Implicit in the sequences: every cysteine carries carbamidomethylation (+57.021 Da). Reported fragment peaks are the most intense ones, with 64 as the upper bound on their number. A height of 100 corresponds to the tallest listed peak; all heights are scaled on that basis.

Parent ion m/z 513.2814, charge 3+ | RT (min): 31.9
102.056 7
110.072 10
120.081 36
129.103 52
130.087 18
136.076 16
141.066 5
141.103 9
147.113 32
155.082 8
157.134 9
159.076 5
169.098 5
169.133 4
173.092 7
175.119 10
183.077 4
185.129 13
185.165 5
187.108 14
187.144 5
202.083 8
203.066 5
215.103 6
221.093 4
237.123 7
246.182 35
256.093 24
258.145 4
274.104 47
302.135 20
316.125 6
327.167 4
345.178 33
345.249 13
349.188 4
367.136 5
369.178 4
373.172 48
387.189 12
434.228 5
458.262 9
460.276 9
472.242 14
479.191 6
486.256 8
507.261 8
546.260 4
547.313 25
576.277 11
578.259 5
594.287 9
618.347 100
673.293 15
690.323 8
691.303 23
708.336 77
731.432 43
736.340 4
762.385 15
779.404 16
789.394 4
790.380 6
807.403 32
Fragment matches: 129.103 [y1-H2O], 130.087 [y1-NH3], 136.076 [immonium Y], 141.066 [AS-H2O internal], 147.113 [y1], 157.134 [IA-CO internal], 159.076 [AS internal], 185.129 [IA internal], 187.108 [DV-CO internal], 202.083 [SN internal], 203.066 [SD internal], 215.103 [DV internal], 221.093 [YG internal], 246.182 [y2], 256.093 [ASD-H2O internal], 274.104 [ASD internal], 302.135 [SDV internal], 316.125 [GGSN internal], 345.249 [y3], 373.172 [ASDV internal], 387.189 [IASD internal], 460.276 [y4], 507.261 [b5], 547.313 [y5], 576.277 [b6-H2O], 594.287 [b6], 618.347 [y6], 690.323 [b7-H2O], 691.303 [b7-NH3], 708.336 [b7], 731.432 [y7], 779.404 [a8], 789.394 [b8-H2O], 790.380 [b8-NH3], 807.403 [b8]
Rank 1: KTYGGSNVIASDVVK
Chance of being right: 99%
Monoisotopic mass: 1536.8148 Da; Mass error: +4.9 ppm; Intensity explained: 75%; Cleavages seen: 10 of 14; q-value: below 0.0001; From protein: NAD-dependent epimerase/dehydratase domain-containing protein (HMPREF9195_00877, A0AA87NRU9); Protein positions: 23-37; Precursor neutral mass: 1536.822 Da

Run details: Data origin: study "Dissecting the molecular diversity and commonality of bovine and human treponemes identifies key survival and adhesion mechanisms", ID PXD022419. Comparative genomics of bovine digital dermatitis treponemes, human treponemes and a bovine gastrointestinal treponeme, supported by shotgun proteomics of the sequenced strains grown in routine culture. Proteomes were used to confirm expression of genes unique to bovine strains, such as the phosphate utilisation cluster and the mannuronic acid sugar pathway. Sample conditions: material: cell pellet. The protein sample was treated with trypsin for digestion. Spectrometer: Q Exactive.